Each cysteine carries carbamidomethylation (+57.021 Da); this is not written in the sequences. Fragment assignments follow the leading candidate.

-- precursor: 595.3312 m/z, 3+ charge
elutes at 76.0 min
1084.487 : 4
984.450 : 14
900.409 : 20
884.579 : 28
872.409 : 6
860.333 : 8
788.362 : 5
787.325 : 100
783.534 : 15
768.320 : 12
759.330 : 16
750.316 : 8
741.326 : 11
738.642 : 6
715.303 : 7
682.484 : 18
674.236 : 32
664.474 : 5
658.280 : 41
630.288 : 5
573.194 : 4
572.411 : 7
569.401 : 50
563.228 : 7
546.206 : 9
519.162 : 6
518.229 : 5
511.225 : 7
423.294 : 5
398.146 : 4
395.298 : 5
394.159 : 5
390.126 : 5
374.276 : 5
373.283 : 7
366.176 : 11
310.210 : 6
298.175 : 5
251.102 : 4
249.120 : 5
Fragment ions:
373.283	y3 +LLK
569.401	y5 +PV
682.484	y6 +L
783.534	y7 +T
884.579	y8 +T
366.176	b3 +LHD
658.280	b5 +YE
787.325	b6 +E
900.409	b7 +I
511.225	b4-H2O
1084.487	b9-H2O
630.288	a5
759.330	a6
872.409	a7
310.210	LPV internal
423.294	LPVL internal
Interpretation: LHDYEEITTLPVLLK (high)
Mods: none
Chemical formula: C83H134N18O25
Theoretical neutral mass: 1782.9768 Da
Precursor mass error: -2.8 ppm
Explained intensity: 65%
Bond coverage: 8 of 14
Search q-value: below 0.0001
Order not fixed by the main ion series: L1-D3, Y4-E5, P11-V12, L13-K15

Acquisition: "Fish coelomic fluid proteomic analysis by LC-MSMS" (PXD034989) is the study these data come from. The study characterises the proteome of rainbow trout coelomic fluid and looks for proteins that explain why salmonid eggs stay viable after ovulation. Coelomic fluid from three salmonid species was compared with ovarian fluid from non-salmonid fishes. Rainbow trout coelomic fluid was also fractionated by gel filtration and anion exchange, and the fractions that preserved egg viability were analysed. Enzyme used for proteolysis: trypsin. The peptides were measured on timsTOF Pro.